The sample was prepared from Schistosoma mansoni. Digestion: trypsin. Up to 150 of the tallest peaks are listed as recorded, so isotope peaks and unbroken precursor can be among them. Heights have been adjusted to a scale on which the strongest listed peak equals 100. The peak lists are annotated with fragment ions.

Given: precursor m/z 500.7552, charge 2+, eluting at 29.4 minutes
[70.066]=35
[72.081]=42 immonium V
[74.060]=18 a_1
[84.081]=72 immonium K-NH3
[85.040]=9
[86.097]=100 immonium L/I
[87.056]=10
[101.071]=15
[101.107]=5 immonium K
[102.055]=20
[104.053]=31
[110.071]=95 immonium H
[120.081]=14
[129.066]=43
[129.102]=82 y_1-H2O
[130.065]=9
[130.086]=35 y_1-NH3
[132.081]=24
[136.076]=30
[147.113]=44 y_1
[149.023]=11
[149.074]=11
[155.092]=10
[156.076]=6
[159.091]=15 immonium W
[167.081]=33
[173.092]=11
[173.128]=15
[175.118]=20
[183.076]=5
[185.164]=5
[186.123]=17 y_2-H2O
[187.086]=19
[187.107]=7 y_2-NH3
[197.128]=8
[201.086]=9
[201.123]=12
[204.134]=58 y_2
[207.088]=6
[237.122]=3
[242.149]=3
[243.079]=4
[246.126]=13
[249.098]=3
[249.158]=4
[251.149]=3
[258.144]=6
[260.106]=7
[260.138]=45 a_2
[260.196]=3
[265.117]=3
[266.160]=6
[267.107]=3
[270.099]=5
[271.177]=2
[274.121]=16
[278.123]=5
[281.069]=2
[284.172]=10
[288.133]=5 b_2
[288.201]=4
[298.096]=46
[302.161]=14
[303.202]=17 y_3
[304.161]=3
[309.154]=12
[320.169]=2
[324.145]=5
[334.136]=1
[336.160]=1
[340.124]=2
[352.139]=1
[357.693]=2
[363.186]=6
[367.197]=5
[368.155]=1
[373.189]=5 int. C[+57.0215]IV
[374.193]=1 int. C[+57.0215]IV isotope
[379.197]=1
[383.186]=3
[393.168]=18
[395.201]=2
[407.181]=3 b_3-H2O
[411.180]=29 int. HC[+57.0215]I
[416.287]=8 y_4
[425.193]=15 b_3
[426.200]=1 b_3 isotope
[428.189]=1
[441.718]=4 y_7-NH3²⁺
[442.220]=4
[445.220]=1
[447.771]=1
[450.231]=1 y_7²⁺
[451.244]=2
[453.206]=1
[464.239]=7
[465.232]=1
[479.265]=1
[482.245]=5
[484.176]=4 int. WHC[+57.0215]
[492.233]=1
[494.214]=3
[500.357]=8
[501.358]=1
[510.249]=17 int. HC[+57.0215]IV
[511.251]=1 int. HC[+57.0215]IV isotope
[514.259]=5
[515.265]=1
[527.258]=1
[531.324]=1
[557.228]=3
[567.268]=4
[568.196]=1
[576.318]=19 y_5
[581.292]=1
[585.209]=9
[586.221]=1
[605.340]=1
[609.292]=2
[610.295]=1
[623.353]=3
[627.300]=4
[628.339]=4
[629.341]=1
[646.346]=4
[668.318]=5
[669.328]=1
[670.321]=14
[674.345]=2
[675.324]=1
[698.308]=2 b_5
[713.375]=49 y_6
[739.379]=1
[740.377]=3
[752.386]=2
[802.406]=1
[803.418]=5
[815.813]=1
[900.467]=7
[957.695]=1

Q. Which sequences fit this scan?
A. TWHC[+57.0215]IVGK (99%)

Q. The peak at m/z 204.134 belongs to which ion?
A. Peak m/z 204.134 -> y_2: the last 2 residues (GK), charge 1+.

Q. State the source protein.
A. Dynein light chain (A0A5K4F8Q3), residues 53 to 60; it is shared, with other genes numbering 2.

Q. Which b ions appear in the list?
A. b2, b3 and b5.